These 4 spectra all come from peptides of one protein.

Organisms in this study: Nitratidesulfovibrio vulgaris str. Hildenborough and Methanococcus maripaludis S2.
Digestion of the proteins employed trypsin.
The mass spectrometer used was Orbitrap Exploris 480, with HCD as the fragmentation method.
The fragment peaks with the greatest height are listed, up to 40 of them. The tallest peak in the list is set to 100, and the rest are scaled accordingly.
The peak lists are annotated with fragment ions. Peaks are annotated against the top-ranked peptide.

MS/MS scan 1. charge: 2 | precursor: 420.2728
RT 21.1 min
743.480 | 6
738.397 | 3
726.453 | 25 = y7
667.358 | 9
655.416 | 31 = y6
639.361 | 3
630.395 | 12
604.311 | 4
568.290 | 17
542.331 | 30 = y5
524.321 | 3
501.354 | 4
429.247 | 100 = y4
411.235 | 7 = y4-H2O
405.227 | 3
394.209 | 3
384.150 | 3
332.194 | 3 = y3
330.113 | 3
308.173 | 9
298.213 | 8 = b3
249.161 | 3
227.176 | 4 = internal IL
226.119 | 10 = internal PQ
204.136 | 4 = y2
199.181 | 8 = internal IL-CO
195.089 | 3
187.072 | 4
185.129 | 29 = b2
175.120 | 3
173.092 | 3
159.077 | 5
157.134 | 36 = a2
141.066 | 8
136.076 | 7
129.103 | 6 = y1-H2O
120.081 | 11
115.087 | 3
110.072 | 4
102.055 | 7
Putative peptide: LAILPQGK
Match confidence: confident

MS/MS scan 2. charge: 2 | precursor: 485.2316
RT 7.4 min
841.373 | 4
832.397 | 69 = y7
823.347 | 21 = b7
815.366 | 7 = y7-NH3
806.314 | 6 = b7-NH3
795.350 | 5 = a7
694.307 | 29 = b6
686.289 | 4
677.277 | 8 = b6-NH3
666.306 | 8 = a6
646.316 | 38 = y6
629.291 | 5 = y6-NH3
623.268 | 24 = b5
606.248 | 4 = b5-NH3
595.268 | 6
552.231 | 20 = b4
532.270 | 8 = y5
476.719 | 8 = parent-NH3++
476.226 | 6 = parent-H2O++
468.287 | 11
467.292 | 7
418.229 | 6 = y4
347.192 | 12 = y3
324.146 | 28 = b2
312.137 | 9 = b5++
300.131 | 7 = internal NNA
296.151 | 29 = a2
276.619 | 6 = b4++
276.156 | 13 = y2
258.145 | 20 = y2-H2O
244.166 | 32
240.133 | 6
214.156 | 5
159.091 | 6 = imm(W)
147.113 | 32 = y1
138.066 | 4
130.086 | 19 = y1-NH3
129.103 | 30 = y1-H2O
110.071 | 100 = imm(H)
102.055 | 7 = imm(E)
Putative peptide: HWNNAAEK
Match confidence: confident

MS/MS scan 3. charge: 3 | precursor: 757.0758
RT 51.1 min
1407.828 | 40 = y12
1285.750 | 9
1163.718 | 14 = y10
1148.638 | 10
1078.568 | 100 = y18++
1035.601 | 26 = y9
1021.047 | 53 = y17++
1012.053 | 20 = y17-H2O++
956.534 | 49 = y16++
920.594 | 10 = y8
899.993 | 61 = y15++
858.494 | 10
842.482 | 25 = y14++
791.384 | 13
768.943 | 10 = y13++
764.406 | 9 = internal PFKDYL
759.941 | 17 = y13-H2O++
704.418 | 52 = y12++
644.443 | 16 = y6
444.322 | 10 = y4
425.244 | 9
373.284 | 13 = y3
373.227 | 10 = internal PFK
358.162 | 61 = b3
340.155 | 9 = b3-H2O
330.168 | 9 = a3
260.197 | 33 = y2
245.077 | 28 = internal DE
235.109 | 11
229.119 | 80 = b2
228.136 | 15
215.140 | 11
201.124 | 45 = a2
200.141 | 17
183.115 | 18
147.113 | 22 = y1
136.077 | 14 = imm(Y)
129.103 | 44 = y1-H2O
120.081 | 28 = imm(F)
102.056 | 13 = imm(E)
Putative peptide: IDEIDFEPFKDYLSLAIIK
Match confidence: confident

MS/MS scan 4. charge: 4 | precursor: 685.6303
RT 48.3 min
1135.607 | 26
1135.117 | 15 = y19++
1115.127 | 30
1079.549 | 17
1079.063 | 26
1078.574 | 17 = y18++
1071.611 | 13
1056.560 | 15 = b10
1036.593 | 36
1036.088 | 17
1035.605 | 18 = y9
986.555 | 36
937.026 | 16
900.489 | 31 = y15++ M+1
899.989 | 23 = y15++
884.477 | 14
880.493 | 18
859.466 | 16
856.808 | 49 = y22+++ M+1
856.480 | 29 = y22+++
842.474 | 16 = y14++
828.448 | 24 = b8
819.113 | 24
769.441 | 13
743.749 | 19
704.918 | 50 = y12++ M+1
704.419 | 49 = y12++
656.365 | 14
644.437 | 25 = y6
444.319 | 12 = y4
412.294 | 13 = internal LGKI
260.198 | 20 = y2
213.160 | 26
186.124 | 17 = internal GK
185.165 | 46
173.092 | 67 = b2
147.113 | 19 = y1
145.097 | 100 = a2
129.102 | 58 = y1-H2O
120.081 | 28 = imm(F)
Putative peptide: TALGKIDEIDFEPFKDYLSLAIIK
Match confidence: confident

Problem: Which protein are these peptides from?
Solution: Precorrin-2 C-20 methyltransferase (cbiL, Q6M0F2, Methanococcus maripaludis).

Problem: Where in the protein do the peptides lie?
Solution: HWNNAAEK (76-83), LAILPQGK (146-153), TALGKIDEIDFEPFKDYLSLAIIK (202-225), IDEIDFEPFKDYLSLAIIK (207-225).

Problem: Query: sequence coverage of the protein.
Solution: Sequence coverage is 18% (40 of 228 residues).